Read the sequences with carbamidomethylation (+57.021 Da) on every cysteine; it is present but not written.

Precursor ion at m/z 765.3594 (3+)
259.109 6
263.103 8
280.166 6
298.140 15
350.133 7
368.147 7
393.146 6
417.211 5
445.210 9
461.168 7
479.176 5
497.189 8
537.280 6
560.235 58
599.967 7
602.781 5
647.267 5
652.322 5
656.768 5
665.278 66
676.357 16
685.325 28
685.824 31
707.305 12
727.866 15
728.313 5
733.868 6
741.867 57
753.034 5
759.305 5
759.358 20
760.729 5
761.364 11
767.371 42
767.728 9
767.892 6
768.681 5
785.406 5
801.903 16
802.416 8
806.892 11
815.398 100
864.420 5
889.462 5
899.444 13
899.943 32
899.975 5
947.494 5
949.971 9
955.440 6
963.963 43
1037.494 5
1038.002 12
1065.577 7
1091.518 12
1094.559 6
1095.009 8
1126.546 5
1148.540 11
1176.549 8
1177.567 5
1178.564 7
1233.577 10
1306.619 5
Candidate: YDEKPLTHAANELFPAEFDS (0.90)
Error: +1.1 ppm; Bonds covered: 8 of 19; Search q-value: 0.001; From protein: cAMP-dependent protein kinase (EDS130_LOCUS10792, A0A814B3H8); Location: 334-353; Observed mass: 2293.056 Da; Specificity: one end was not made by the enzyme
Labelled peaks:
b14^2+: 815.398
y6: 665.278
internal PAEFD: 560.235
b13^2+: 741.867
b17^2+: 963.963
b12^2+ isotope: 685.824
b12^2+: 685.325
precursor-H2O^3+: 759.358
internal PAE: 298.140
b16^2+: 899.444
b18^2+ isotope: 1038.002
b14-NH3^2+: 806.892
internal FPAE: 445.210
y4: 497.189
internal FD: 263.103
b19^2+: 1095.009
y3-H2O: 350.133
y3: 368.147
b17-NH3^2+: 955.440
b10: 1126.546
y6-H2O: 647.267
b18^2+: 1037.494
y4-H2O: 479.176

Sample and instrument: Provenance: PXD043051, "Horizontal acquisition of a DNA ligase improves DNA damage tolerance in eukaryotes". The sample analysed here came from Adineta vaga. Recorded for this sample: material: whole animal soluble protein extract. Protease: trypsin. The measurements were made on timsTOF Pro.